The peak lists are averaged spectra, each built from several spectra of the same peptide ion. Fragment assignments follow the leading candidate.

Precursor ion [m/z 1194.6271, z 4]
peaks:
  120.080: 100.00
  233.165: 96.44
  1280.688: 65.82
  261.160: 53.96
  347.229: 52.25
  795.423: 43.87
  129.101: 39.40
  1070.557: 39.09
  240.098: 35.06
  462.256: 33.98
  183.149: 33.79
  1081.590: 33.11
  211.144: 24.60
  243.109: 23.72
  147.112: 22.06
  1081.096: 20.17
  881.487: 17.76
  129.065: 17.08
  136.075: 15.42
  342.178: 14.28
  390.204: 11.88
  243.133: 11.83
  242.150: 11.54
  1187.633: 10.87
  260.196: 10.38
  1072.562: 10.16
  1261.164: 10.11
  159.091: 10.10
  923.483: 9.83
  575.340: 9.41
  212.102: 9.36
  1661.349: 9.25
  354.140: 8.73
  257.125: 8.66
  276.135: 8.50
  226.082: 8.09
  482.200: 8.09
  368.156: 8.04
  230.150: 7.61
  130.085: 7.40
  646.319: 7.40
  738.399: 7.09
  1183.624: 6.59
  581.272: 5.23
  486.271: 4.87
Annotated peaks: 147.11: y1+ +K, 260.20: y2+ +L, 347.23: y3+ +S, 462.26: y4+ +D, 575.34: y5+ +I, 738.40: y6+ +Y, 795.42: y7+ +G, 923.48: y8+ +Q, 1070.56: y9+ +F, 1183.62: y10+ +I, 1280.69: y11+ +P, 1081.10: y19++, 1187.63: y21++ +NV, 1261.16: y22++ +M(+15.99), 261.16: b2+ +FL, 390.20: b3+ +E, 646.32: b5+ +QQ, 129.10: y1-H2O+, 130.09: y1-NH3+, 1072.56: y19-NH3++, 233.17: a2+, 183.15: internal PI-CO, 211.14: internal PI, 230.15: internal TK, 242.15: internal LQ, 243.11: internal QN, 243.13: internal LE, 257.13: internal QQ, 276.14: internal FQ, 342.18: internal NQV, 486.27: internal PIFQ, 120.08: immonium F, 136.08: immonium Y, 159.09: immonium W, 1081.59: y19++ 13C
Interpretation: FLEQQNQVLQTKWELLQQM(+15.99)NVGTRPINLEPIFQGYIDSLK (0.90)
PTMs: oxidation on M19 | Elemental formula: C216H340N56O64S | Theoretical neutral mass: 4774.4793 Da | Intensity explained: 87%

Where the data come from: organism=Homo sapiens. The technique used to fragment the peptides was HCD.